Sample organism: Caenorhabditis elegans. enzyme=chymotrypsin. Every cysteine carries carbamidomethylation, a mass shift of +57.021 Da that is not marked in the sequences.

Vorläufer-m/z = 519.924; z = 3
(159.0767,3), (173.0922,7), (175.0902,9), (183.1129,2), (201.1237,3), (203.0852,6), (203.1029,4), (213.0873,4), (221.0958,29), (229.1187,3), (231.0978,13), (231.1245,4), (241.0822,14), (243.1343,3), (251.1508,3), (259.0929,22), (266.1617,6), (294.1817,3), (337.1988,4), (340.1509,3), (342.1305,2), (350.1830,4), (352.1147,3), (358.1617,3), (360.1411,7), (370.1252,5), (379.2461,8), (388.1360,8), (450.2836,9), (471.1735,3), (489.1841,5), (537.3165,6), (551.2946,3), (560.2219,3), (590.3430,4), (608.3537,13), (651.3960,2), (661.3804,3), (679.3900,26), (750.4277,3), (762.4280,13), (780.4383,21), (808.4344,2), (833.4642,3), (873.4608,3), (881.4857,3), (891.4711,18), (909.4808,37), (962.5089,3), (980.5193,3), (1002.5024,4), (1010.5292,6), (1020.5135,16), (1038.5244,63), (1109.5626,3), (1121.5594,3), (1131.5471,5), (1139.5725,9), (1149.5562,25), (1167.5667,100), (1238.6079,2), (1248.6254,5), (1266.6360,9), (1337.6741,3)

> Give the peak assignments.
mz,ion
221.0958,y2 +MA
266.1617,b2 +KH
379.2461,b3 +L
450.2836,b4 +A
537.3165,b5 +S
608.3537,b6 +A
679.3900,b7 +A
780.4383,b8 +T
909.4808,b9 +E
1038.5244,b10 +E
1167.5667,b11 +E
1266.6360,b12 +V
1337.6741,b13 +A
203.0852,y2-H2O
590.3430,b6-H2O
661.3804,b7-H2O
762.4280,b8-H2O
891.4711,b9-H2O
1020.5135,b10-H2O
1149.5562,b11-H2O
1248.6254,b12-H2O
651.3960,a7
881.4857,a9
1010.5292,a10
1139.5725,a11
159.0767,int. AS
173.0922,int. AT
201.1237,int. EV-CO
203.1029,int. TE-CO
213.0873,int. TE-H2O
229.1187,int. EV
231.0978,int. TE
241.0822,int. EE-H2O
251.1508,int. HL
259.0929,int. EE
340.1509,int. EEV-H2O
342.1305,int. TEE-H2O
358.1617,int. EEV
360.1411,int. TEE
370.1252,int. EEE-H2O
388.1360,int. EEE
489.1841,int. TEEE

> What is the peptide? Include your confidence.
KHLASAATEEEVAMA
Certainty: confident, 99%
Next best: -

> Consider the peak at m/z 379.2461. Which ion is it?
m/z 379.2461 corresponds to b3, i.e. the first 3 residues (KHL), charge 1+.

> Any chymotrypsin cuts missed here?
1 in total, after L3.

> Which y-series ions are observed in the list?
y2.